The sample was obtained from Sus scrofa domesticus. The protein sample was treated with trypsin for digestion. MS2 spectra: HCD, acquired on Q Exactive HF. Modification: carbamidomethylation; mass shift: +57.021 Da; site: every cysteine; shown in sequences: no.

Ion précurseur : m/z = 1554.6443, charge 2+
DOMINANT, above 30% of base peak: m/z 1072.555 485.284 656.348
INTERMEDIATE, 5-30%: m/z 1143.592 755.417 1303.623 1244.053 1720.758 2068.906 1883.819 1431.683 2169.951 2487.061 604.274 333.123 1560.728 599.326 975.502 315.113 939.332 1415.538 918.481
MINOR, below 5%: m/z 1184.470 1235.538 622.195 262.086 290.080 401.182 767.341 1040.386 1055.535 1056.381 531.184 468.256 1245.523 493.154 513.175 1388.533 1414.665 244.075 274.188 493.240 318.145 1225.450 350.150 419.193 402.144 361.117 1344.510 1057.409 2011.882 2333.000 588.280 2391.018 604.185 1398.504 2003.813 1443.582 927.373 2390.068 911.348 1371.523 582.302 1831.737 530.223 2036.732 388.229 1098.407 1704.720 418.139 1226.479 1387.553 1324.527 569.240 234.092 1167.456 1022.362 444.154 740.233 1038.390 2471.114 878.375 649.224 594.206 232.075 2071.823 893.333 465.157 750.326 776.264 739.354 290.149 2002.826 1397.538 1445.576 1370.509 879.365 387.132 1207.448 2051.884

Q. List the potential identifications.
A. CTACEPGYTGQYCEQCAPGYVGNPNVR
Estimated confidence: very high, 99%

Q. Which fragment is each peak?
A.
1072.555 → y_10+
485.284 → y_4+
656.348 → y_6+
1143.592 → y_11+
755.417 → y_7+
1303.623 → y_12+
1244.053 → y_22++
1720.758 → y_15+
2068.906 → y_18+
1883.819 → y_16+
1431.683 → y_13+
2169.951 → y_19+
2487.061 → y_22+
604.274 → internal-PGYTGQ
333.123 → b_3+
1560.728 → y_14+
599.326 → y_5+
975.502 → y_9+
315.113 → b_3-H2O+
939.332 → b_8+
918.481 → y_8+
1235.538 → y_22-NH3++
622.195 → b_5+
262.086 → b_2+
290.080 → internal-CE
1040.386 → b_9+
1055.535 → y_10-NH3+
468.256 → y_4-NH3+
493.154 → b_4+
1388.533 → b_12+
1414.665 → y_13-NH3+
244.075 → b_2-H2O+
274.188 → y_2+
318.145 → internal-PGY
1225.450 → b_11+
419.193 → internal-PGYT
361.117 → internal-ACE
2011.882 → y_17+
2333.000 → y_20+
588.280 → internal-PGYVGN
604.185 → b_5-H2O+
1371.523 → b_12-H2O+ isotope
582.302 → y_5-NH3+
2036.732 → b_17+
388.229 → y_3+
418.139 → internal-CEQ
234.092 → a_2+
1022.362 → b_9-H2O+
444.154 → internal-CEPG
594.206 → a_5+
232.075 → internal-AC
465.157 → a_4+
776.264 → b_7+
1370.509 → b_12-H2O+
387.132 → internal-CEP
1207.448 → b_11-H2O+
2051.884 → y_18-NH3+

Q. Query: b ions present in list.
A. b2, b3, b4, b5, b7, b8, b9, b11, b12 and b17.

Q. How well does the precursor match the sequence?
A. Calculated m/z 1554.6388 implies an error of +3.5 ppm.

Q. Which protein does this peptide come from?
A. Basement membrane-specific heparan sulfate proteoglycan core protein (A0A481BCW8), residues 1642 to 1668 (shared; other genes: 14).

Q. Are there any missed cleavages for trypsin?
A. It has none.